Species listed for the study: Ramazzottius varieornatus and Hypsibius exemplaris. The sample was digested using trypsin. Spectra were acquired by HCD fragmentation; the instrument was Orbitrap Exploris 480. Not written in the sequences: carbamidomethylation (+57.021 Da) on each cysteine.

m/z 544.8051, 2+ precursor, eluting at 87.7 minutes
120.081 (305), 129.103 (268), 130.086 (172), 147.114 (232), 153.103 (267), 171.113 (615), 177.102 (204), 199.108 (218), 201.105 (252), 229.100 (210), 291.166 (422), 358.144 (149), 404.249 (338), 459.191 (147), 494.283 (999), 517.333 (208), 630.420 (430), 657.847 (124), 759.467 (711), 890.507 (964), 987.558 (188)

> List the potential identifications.
TPMELLLSGK, 99%

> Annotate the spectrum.
* 494.283 = y9²⁺
* 890.507 = y8
* 759.467 = y7
* 171.113 = a2
* 630.420 = y6
* 291.166 = y3
* 404.249 = y4
* 129.103 = y1-H2O
* 201.105 = internal PM-CO
* 147.114 = y1
* 199.108 = b2
* 229.100 = internal PM
* 517.333 = y5
* 987.558 = y9
* 130.086 = y1-NH3
* 358.144 = internal PME
* 459.191 = b4

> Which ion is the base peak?
The identity of the m/z 494.283 peak is y9²⁺: the last 9 residues (PMELLLSGK), charge 2+.